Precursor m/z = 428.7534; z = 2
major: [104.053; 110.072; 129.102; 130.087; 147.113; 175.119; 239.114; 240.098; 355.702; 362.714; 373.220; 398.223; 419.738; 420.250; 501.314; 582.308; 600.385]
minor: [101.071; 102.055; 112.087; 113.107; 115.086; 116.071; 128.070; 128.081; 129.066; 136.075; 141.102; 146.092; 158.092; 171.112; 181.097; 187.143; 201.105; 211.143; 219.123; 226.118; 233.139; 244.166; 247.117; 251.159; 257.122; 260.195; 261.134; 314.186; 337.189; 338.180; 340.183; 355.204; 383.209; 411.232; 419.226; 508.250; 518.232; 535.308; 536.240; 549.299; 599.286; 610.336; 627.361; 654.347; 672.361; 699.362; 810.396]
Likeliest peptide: QQVPTRK, 0.70; anything else, 0.30
Neutral mass: 855.492 Da
Peak identities:
- 129.102: y1-H2O+
- 501.314: y4+
- 147.113: y1+
- 130.087: y1-NH3+
- 240.098: b2-NH3+
- 600.385: y5+
- 239.114: b2-H2O+
- 355.702: b6++
- 112.087: imm. R-NH3
- 251.159: y4++
- 101.071: a1+
- 257.122: b2+
- 338.180: b3-H2O+

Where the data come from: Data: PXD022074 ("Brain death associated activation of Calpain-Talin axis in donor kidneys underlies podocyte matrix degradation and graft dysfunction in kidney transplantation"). Sample: Homo sapiens. The sample: run type: fraction series; material: kidney cortex biopsy, pooled; fraction: gel slice 12. The enzyme used for digestion was trypsin. Instrument: Q Exactive HF.